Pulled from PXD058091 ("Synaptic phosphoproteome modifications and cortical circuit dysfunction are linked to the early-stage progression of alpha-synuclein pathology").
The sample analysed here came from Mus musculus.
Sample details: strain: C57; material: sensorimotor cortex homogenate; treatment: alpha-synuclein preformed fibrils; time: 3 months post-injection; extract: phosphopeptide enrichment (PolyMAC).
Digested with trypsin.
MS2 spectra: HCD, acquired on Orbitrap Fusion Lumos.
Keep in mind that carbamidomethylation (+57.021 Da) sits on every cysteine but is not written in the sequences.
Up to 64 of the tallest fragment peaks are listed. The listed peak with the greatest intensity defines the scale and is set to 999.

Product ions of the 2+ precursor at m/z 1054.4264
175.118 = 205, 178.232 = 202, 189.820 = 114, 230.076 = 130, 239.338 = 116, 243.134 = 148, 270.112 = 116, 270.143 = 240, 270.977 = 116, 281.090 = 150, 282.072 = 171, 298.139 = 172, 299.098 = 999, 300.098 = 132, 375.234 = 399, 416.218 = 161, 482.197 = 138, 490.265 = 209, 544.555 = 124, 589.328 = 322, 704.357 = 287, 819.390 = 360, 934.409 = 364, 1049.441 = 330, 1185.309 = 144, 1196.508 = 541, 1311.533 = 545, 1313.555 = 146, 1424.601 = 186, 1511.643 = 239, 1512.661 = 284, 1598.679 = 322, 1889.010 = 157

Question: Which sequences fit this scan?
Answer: NDS[Phospho]LSSLDFDDDDVDLSR
Estimated confidence: strong

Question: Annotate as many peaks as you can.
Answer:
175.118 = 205 y1, 178.232 = 202 unknown, 189.820 = 114 unknown, 230.076 = 130 b2, 239.338 = 116 unknown, 243.134 = 148 unknown, 270.112 = 116 unknown, 270.143 = 240 unknown, 270.977 = 116 unknown, 281.090 = 150 S[Phospho]L internal, 282.072 = 171 unknown, 298.139 = 172 unknown, 299.098 = 999 b3-H3PO4, 300.098 = 132 unknown, 375.234 = 399 y3, 416.218 = 161 unknown, 482.197 = 138 unknown, 490.265 = 209 y4, 544.555 = 124 unknown, 589.328 = 322 y5, 704.357 = 287 y6, 819.390 = 360 y7, 934.409 = 364 y8, 1049.441 = 330 y9, 1185.309 = 144 unknown, 1196.508 = 541 y10, 1311.533 = 545 y11, 1313.555 = 146 unknown, 1424.601 = 186 y12, 1511.643 = 239 y13, 1512.661 = 284 unknown, 1598.679 = 322 y14, 1889.010 = 157 unknown

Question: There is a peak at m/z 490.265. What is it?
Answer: The annotation at m/z 490.265 is y4, which stands for the last 4 residues (DLSR), charge 1+.

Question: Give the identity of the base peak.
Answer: m/z 299.098 is assigned as b3-H3PO4, that is, the first 3 residues (NDS), charge 1+ after loss of phosphoric acid.

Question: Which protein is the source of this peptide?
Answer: Adenomatous polyposis coli protein (Apc, Q61315), residues 1857 to 1874.

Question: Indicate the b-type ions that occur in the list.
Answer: b2.